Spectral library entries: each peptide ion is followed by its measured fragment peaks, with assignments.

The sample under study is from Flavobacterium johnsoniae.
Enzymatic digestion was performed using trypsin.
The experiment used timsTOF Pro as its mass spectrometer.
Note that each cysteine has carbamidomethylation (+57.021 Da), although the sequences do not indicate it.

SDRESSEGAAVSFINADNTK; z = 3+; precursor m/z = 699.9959
362.205 : 8 = y3+
410.689 : 4
433.168 : 4
539.226 : 4
545.743 : 3
548.269 : 10 = y5+
554.784 : 4 = y10++
570.263 : 3
581.303 : 4 = y11-H2O++
583.289 : 3
588.757 : 4 = b12++
589.258 : 10
592.244 : 5
601.275 : 3
631.296 : 5
644.275 : 4
646.282 : 4
662.312 : 57 = y6+
670.286 : 3
673.277 : 3
674.399 : 4
693.346 : 3
698.334 : 3
702.372 : 15
703.295 : 3
757.362 : 4
773.298 : 6 = b7-H2O+
775.394 : 53 = y7+
786.370 : 3
791.318 : 6 = b7+
818.360 : 3
829.300 : 4
832.362 : 8
848.342 : 16 = b8+
850.318 : 3
874.360 : 6
891.396 : 4
901.337 : 10
902.440 : 5
904.380 : 9
912.424 : 4
918.391 : 3
919.378 : 80 = b9+
922.454 : 11 = y8+
953.462 : 7
955.458 : 5
962.352 : 3
963.381 : 4
972.406 : 12 = b10-H2O+
985.440 : 3
990.412 : 100 = b10+
992.419 : 5
1006.408 : 4
1009.497 : 57 = y9+
1061.478 : 3
1083.438 : 3
1089.477 : 26 = b11+
1108.565 : 10 = y10+
1118.538 : 5
1158.513 : 28 = b12-H2O+
1306.556 : 5 = b13-NH3+
1398.621 : 16
1400.611 : 8
2081.921 : 5
Conf.: very high

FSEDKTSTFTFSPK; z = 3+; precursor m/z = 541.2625
244.164 : 17 = y2+
318.144 : 4
325.183 : 4
331.198 : 15 = y3+
332.111 : 6 = internal SED
355.170 : 3
364.225 : 5
393.250 : 3
419.194 : 3
433.204 : 13
456.208 : 5
460.244 : 7
478.267 : 15 = y4+
486.253 : 5
535.267 : 4 = precursor-H2O+++
543.250 : 5
546.289 : 25
561.270 : 18
566.259 : 4
579.317 : 38 = y5+
607.278 : 8 = b5+
612.289 : 4
631.293 : 4
648.286 : 5
659.371 : 25
690.305 : 4 = b6-H2O+
708.336 : 8
711.346 : 3
717.419 : 6
719.851 : 4
726.383 : 26 = y6+
731.324 : 4
756.389 : 6
773.414 : 35
777.345 : 5 = b7-H2O+
795.356 : 5 = b7+
827.427 : 10 = y7+
830.496 : 3
852.418 : 5
853.421 : 11
860.385 : 4
870.468 : 100
878.399 : 7 = b8-H2O+
896.406 : 12 = b8+
914.463 : 18 = y8+
971.519 : 4
997.424 : 4
997.481 : 5
1015.512 : 23 = y9+
1125.576 : 8
1126.488 : 4
1143.608 : 17 = y10+
1144.525 : 4 = b10+
1240.612 : 9 = y11-H2O+
1258.633 : 19 = y11+
1287.578 : 6
1351.646 : 8
1369.662 : 25 = y12-H2O+
1387.670 : 28 = y12+
1417.670 : 6
1425.628 : 4
1456.692 : 23 = y13-H2O+
1474.708 : 79 = y13+
1621.785 : 6 = precursor+
Conf.: very high